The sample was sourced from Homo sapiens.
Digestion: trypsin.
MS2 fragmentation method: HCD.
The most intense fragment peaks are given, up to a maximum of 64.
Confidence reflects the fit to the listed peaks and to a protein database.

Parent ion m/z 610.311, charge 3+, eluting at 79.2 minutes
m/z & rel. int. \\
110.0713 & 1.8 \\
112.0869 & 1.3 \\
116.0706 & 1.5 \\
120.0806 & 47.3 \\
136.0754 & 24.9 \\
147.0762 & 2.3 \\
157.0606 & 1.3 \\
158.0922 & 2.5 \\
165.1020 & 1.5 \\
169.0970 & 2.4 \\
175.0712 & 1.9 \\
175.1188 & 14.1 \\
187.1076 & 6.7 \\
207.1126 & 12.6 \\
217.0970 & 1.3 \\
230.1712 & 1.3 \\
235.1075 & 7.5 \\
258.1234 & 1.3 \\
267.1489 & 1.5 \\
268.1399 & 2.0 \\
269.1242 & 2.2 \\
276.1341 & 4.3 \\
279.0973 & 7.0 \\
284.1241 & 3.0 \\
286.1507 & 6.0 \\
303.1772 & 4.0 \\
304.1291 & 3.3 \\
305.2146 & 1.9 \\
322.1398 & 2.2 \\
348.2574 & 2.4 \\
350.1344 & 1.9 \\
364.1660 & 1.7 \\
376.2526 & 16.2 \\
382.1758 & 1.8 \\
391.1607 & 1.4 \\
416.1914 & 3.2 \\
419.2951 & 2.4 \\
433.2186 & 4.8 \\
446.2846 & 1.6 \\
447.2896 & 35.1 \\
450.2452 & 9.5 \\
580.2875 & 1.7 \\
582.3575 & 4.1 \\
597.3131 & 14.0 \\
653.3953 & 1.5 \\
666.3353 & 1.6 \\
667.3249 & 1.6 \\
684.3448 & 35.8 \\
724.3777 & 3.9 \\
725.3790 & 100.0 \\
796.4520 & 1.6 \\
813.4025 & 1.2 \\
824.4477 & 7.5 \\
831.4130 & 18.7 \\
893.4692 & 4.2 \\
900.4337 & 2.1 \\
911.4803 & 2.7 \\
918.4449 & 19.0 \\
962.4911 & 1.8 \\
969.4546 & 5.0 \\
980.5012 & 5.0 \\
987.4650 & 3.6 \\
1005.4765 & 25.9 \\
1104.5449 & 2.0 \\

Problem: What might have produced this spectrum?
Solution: [+304.2071]-AAYDVSSFSFFQR, probability 99%

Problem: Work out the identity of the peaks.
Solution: 112.0869: immonium R-17, 120.0806: immonium F, 136.0754: immonium Y, 147.0762: SS-28 internal, 157.0606: SS-18 internal, 158.0922: y1-17, 169.0970: VS-18 internal, 175.0712: SS internal, 175.1188: y1, 187.1076: VS internal, 207.1126: AY-28 internal, 235.1075: AY internal, 276.1341: FQ internal, 279.0973: YD internal, 286.1507: y2-17, 303.1772: y2, 304.1291: SSF-18 internal, 305.2146: whole tag, 322.1398: SSF internal, 348.2574: a1, 350.1344: AYD internal, 364.1660: FSF-18 internal, 376.2526: b1, 382.1758: FSF internal, 419.2951: a2, 433.2186: y3-17, 447.2896: b2, 450.2452: y3, 580.2875: y4-17, 582.3575: a3, 597.3131: y4, 666.3353: y5-18, 667.3249: y5-17, 684.3448: y5, 725.3790: b4, 796.4520: a5, 813.4025: y6-18, 824.4477: b5, 831.4130: y6, 893.4692: b6-18, 900.4337: y7-18, 911.4803: b6, 918.4449: y7, 980.5012: b7-18, 987.4650: y8-18, 1005.4765: y8, 1104.5449: y9

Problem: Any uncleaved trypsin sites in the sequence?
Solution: None were missed.

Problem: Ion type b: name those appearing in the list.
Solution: b1, b2, b4, b5 and b6.

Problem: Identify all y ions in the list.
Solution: y1, y2, y3, y4, y5, y6, y7, y8 and y9.

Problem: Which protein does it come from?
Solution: Synaptobrevin homolog YKT6 (YKT6, O15498), residues 21 to 33.